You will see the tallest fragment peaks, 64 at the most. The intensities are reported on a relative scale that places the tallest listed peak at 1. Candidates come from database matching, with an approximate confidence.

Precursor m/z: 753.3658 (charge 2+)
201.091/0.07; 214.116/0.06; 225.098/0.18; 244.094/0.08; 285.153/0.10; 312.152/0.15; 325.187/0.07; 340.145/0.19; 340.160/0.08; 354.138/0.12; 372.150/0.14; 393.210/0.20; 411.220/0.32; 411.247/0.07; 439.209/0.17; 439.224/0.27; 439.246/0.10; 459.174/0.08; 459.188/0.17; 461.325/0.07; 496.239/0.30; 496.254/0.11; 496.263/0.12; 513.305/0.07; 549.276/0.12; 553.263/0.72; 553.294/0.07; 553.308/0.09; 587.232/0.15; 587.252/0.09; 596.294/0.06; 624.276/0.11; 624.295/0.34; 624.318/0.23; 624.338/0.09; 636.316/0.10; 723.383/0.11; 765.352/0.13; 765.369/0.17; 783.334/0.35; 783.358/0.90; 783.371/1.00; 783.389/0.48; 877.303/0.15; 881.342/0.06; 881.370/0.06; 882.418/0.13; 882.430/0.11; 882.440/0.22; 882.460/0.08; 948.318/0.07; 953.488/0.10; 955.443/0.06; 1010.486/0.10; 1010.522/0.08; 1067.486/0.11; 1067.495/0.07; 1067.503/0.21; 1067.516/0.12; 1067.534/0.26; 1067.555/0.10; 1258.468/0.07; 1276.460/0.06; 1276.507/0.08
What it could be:
1. (pyro)-QDLVGGAVPVQSHSE (secure)
PTMs: cyclisation to pyroglutamate on the N-terminus
Theoretical neutral mass: 1504.7158 Da
Precursor mass error: +0.8 ppm
Explained intensity: 43%
Bond coverage: 10 of 14
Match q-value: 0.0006
From protein: Tumor necrosis factor receptor superfamily member 19 (TNFRSF19, Q9NS68)
Residues: 353-367
Neutral mass: 1504.717 Da
Matched peaks:
  372.150 y3
  459.188 y4
  587.232 y5
  783.358 y7
  882.430 y8
  1010.486 y10
  1067.516 y11
  340.145 b3
  439.224 b4
  496.239 b5
  553.263 b6
  624.295 b7
  636.316 b13++
  354.138 y3-H2O
  765.352 y7-H2O
  312.152 a3
  411.220 a4
  214.116 internal VGG
  285.153 internal VGGA
  325.187 internal PVQ
  549.276 internal PVQSH

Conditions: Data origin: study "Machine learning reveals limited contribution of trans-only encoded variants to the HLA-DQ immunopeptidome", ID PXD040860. Derived from Homo sapiens. The spectra come from peptides that were not subjected to protease digestion. The experiment used TripleTOF 5600 as its mass spectrometer.